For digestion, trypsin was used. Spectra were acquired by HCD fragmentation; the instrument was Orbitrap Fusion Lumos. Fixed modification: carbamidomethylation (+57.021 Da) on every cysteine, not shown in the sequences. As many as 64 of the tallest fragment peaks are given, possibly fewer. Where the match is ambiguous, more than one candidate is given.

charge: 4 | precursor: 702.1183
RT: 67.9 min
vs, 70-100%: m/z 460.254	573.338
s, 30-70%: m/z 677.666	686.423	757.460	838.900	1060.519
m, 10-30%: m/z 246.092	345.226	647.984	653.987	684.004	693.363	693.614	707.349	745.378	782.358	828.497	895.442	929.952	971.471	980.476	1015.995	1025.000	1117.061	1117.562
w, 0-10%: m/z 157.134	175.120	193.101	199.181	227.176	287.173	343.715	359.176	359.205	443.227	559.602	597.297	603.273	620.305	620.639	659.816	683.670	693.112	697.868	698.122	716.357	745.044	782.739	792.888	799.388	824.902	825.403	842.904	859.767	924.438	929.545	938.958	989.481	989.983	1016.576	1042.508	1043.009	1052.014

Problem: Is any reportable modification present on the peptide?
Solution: Yes, it has deamidation on N23.

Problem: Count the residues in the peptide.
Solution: Residue count: 26.

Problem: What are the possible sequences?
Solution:
1) MNIPVFHDDQHGTAIISTAAILN[+0.9840]GLR, probability 99%

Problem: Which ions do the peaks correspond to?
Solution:
* 175.120 = y1
* 199.181 = int(II-CO)
* 227.176 = int(II)
* 246.092 = b2
* 287.173 = y5++
* 343.715 = y6++
* 345.226 = y3
* 359.176 = b3
* 443.227 = y4-NH3
* 460.254 = y4
* 559.602 = b15+++
* 573.338 = y5
* 597.297 = b16+++
* 683.670 = b19+++
* 684.004 = b19+++ isotope
* 686.423 = y6
* 707.349 = b20+++
* 745.044 = b21+++
* 745.378 = b21+++ isotope
* 757.460 = y7
* 782.358 = b14++
* 782.739 = b22+++
* 828.497 = y8
* 838.900 = b15++
* 895.442 = b16++
* 929.545 = y9
* 929.952 = b17-H2O++
* 938.958 = b17++
* 980.476 = b18-H2O++
* 989.481 = b18++
* 989.983 = b18++ isotope
* 1015.995 = b19-H2O++
* 1016.576 = y10
* 1025.000 = b19++
* 1052.014 = b20-NH3++
* 1060.519 = b20++
* 1117.061 = b21++
* 1117.562 = y21-NH3++

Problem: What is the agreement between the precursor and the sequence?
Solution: The error is +5.7 ppm, given a calculated m/z of 702.1143.

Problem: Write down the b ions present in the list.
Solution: b2, b3, b14, b15, b16, b17, b18, b19, b20, b21 and b22.

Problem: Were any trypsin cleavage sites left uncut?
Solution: Count: 0.